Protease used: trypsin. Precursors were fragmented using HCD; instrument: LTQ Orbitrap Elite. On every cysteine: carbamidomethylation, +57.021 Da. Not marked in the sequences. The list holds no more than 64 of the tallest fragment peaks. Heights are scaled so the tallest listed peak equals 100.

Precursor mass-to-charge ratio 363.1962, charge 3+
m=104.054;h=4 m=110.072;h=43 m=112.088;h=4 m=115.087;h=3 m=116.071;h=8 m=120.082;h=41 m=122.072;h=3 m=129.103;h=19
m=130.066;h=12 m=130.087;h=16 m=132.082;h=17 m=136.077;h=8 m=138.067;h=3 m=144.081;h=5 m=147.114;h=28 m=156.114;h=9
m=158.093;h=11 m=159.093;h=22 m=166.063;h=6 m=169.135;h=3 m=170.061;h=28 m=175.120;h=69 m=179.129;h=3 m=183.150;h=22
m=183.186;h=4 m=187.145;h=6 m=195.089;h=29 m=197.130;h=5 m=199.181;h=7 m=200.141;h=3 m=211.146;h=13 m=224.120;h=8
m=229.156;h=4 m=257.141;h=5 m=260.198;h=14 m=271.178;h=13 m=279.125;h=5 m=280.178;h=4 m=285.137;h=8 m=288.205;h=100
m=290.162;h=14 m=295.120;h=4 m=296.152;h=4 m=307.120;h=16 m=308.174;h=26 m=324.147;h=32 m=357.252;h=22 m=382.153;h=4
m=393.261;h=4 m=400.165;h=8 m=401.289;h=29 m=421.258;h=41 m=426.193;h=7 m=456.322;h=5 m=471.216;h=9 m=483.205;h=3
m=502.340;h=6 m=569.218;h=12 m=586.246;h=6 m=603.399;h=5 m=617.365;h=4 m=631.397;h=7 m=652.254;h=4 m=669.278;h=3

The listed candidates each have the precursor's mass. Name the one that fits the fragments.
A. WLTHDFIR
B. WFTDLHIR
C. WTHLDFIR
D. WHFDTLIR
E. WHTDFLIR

Candidate D, WHFDTLIR. b and y ion matches: 2 for A, 2 for B, 2 for C, 8 for D and 4 for E.

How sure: firm
Fragment annotation:
110.072 → imm(H)
112.088 → imm(R-NH3)
120.082 → imm(F)
158.093 → y_1-NH3
159.093 → imm(W)
175.120 → y_1
257.141 → HF-CO internal
271.178 → y_2-NH3
285.137 → HF internal
288.205 → y_2
296.152 → a_2
324.147 → b_2
400.165 → HFD internal
401.289 → y_3
471.216 → b_3
502.340 → y_4
586.246 → b_4
617.365 → y_5
669.278 → b_5-H2O